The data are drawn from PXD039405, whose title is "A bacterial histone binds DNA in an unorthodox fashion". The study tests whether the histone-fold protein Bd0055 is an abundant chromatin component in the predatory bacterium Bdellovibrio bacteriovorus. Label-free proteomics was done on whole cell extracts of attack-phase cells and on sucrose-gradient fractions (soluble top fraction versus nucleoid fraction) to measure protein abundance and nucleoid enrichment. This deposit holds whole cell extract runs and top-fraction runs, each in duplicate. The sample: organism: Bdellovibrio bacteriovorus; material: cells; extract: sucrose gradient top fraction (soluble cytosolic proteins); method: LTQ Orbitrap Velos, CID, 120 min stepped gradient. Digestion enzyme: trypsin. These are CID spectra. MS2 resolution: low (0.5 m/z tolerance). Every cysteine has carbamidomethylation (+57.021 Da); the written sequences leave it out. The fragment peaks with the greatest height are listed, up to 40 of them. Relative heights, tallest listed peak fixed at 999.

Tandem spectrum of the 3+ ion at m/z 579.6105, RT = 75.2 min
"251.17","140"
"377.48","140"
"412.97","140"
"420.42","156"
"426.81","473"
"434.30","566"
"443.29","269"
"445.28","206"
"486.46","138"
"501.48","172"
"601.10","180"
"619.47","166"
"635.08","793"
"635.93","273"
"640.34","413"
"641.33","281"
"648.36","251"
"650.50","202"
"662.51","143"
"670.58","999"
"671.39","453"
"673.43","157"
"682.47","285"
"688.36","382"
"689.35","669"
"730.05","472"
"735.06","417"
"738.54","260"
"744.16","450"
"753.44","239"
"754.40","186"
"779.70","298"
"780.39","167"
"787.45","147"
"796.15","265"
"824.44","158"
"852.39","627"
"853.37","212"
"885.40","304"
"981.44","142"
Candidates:
#1 LHGSYPTEYEDALNK, firm, 99%
PTMs: none; Elemental formula: C77H113N19O27; Monoisotopic mass: 1735.8053 Da; Matched intensity: 42%; Cleavages seen: 7 of 14; Protein: Peptidase M10 metallopeptidase domain-containing protein (Bd0277, Q6MR24); Location: 62-76; Neutral mass: 1735.810 Da
Annotated peaks:
y4 445.28
y6 689.35
y7 852.39
y7^2 426.81
y8 981.44
y13^2 744.16
b2 251.17
b8 885.40
b8^2 443.29
b12^2 682.47
b14^2 796.15
b8-H2O^2 434.30
b12-H2O^2 673.43
b13-H2O^2 730.05
y7 M+1 853.37